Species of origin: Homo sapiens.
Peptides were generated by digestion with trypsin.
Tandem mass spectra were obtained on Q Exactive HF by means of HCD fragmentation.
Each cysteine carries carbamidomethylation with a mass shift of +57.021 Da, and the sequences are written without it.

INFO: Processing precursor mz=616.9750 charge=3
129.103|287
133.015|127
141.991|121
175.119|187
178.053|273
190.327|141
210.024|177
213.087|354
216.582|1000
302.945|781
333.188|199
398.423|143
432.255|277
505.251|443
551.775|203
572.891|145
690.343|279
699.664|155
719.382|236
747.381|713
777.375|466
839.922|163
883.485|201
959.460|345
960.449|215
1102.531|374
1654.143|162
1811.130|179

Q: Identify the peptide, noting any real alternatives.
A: RGYQLEPDLSEEVSAR [high]

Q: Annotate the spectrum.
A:
- 175.12: y1
- 333.19: y3
- 432.26: y4
- 690.34: y6
- 777.38: y7
- 1102.53: y10
- 551.78: y10^2+
- 505.25: b4
- 747.38: b6
- 959.46: b8
- 719.38: a6
- 213.09: internal-PD

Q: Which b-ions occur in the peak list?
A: b4, b6 and b8.

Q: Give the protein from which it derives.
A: Sentrin-specific protease 2 (SENP2, Q9HC62), residues 313 to 328.